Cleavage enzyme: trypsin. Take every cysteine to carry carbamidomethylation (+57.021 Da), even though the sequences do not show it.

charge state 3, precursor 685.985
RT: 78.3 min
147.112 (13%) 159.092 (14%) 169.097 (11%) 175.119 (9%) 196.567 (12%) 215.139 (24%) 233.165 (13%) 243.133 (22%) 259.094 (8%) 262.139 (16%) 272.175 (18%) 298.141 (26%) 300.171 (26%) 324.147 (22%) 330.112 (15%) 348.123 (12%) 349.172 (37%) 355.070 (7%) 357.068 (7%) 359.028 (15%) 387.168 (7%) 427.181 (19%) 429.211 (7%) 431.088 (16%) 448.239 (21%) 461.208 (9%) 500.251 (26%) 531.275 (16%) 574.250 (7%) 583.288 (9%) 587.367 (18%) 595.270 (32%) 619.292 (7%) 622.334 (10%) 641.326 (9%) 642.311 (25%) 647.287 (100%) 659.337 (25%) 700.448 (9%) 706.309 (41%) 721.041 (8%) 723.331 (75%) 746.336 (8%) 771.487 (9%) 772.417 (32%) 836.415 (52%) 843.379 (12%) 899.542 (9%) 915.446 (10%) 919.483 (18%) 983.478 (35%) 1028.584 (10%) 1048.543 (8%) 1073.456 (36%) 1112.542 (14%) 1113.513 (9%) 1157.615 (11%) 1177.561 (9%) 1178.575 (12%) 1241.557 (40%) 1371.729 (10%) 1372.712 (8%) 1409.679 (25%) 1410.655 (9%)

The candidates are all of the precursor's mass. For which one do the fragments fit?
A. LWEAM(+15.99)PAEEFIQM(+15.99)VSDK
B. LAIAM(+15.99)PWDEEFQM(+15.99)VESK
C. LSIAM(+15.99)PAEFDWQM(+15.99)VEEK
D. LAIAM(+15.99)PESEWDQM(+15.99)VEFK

The answer is A.

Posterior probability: 99%
Identified fragments:
- y1, 147.112
- immonium W, 159.092
- int. PA, 169.097
- int. EE, 259.094
- y2, 262.139
- a2, 272.175
- y5++, 298.141
- b2, 300.171
- int. EAM(+15.99)-H2O, 330.112
- int. EAM(+15.99), 348.123
- y3, 349.172
- int. WEA, 387.168
- int. PAEE, 427.181
- b3, 429.211
- y4, 448.239
- b4, 500.251
- y5-CH4SO, 531.275
- int. PAEEF, 574.250
- b5-CH4SO, 583.288
- y5, 595.270
- a5, 619.292
- b5, 647.287
- y6-CH4SO, 659.337
- y6-NH3, 706.309
- y6, 723.331
- y7-CH4SO, 772.417
- y7, 836.415
- y8-CH4SO, 919.483
- y8, 983.478
- b9, 1073.456
- y9, 1112.542
- y10, 1241.557
- y12, 1409.679